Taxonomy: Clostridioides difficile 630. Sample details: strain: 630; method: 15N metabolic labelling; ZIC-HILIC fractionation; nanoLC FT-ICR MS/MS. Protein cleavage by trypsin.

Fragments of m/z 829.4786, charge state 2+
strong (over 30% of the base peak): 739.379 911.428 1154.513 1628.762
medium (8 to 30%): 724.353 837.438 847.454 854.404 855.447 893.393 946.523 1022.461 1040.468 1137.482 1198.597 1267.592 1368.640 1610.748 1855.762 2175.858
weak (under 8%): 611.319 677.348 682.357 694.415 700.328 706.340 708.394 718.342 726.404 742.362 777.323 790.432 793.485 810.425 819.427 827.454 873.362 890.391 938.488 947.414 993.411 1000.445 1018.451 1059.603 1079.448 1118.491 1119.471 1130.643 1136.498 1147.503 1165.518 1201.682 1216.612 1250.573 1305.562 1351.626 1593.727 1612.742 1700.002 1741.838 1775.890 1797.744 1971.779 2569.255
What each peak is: 677.348 is y6; 790.432 is y7; 847.454 is y8; 946.523 is y9; 1059.603 is y10; 1130.643 is y11; 1201.682 is y12; 694.415 is b7-H2O; 793.485 is b8-H2O
Potential peptides:
- TLEIAAIVGLNDITSK, 0.90
Elemental formula: C73H128N18O25; Error: +7.7 ppm; Bonds covered: 7 of 15; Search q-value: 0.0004; Species: Clostridioides difficile; Stretches of unproven order: T1-I4, N11-K16